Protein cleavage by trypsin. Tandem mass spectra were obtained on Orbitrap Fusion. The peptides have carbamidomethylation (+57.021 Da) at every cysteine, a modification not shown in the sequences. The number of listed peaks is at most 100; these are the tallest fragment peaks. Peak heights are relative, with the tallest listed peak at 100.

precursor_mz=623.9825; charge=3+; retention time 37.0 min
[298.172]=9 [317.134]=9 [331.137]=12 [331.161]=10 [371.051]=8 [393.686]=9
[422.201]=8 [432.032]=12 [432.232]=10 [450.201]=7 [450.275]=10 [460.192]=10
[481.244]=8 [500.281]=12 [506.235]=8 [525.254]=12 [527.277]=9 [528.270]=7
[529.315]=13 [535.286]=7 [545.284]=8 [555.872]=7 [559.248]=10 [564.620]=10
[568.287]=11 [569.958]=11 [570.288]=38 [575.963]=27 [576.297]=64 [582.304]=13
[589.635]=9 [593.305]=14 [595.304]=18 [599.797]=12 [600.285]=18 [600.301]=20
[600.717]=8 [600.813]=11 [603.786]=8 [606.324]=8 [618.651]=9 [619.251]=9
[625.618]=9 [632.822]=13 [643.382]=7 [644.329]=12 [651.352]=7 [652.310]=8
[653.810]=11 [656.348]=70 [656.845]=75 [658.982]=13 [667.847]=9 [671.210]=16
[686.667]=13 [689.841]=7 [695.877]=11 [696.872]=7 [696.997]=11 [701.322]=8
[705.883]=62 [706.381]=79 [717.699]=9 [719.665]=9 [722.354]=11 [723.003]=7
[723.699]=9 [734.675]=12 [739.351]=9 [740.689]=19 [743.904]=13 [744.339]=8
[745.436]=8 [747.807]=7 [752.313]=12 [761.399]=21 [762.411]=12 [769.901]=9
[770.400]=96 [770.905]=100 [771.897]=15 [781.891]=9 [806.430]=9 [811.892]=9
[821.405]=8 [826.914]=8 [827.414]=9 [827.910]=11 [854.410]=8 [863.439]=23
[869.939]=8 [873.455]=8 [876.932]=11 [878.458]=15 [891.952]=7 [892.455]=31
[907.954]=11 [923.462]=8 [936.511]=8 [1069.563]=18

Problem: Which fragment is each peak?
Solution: y13++ isotope at 770.905 | y13++ at 770.400 | y12++ isotope at 706.381 | y11++ isotope at 656.845 | y11++ at 656.348 | y12++ at 705.883 | y14+++ at 575.963 | y14++ at 863.439 | y13-H2O++ at 761.399 | y9+ at 1069.563 | y10++ at 599.797 | b3+ at 331.137 | b5+ at 559.248 | b14++ at 811.892 | y9++ at 535.286 | y12-H2O++ at 696.872 | y15++ at 891.952

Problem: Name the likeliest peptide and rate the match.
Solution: SGWEVLEELKNHAETK, confident